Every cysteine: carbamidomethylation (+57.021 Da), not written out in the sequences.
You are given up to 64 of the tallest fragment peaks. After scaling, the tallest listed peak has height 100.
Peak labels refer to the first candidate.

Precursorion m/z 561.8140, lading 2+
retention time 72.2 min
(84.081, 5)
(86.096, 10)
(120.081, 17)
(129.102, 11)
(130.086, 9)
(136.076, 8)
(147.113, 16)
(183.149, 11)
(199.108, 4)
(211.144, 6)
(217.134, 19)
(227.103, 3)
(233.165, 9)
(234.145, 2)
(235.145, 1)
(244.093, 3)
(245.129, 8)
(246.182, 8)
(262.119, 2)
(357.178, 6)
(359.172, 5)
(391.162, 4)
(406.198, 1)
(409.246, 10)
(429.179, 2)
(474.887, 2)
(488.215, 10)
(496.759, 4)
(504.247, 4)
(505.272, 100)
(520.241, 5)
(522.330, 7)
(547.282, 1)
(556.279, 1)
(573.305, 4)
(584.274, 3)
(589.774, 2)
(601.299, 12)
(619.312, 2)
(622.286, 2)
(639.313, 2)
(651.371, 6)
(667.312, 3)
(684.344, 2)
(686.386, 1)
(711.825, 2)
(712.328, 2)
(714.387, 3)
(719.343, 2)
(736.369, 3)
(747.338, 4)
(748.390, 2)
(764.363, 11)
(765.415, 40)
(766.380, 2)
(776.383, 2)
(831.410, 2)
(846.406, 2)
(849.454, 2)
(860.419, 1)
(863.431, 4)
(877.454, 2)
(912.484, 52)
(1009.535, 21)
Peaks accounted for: 84.081 is imm K-17; 86.096 is imm L/I; 120.081 is imm F; 129.102 is y1-18; 130.086 is y1-17; 136.076 is imm Y; 147.113 is y1; 183.149 is a2; 211.144 is b2; 217.134 is int PF-28; 244.093 is int NE; 245.129 is int PF; 246.182 is y2; 262.119 is int FN; 357.178 is int NEL; 359.172 is int PFN; 391.162 is int FNE; 406.198 is int ELY; 409.246 is y3; 488.215 is int PFNE; 496.759 is y8-17^2+; 504.247 is int FNEL; 505.272 is y8^2+; 520.241 is int NELY; 522.330 is y4; 573.305 is a5; 584.274 is b5-17; 601.299 is b5; 651.371 is y5; 686.386 is a6; 714.387 is b6; 748.390 is y6-17; 764.363 is int PFNELY; 765.415 is y6; 849.454 is a7; 860.419 is b7-17; 877.454 is b7; 912.484 is y7; 1009.535 is y8
Top hit: LPFNELYVK (confidence 0.99)
Modifications: none
Chemical formula: C55H83N11O14
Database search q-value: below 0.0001
Residues the ladder does not order: none

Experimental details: The sample material stems from Lathyrus oleraceus. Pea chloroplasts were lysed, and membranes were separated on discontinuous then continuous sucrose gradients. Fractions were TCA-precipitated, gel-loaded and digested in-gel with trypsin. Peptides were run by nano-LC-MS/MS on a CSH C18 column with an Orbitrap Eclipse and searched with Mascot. Sample details: material: chloroplast membrane fraction; extract: sucrose gradient membrane fraction, in-gel tryptic digest. The peptides result from digestion with trypsin. Instrument used: Orbitrap Eclipse.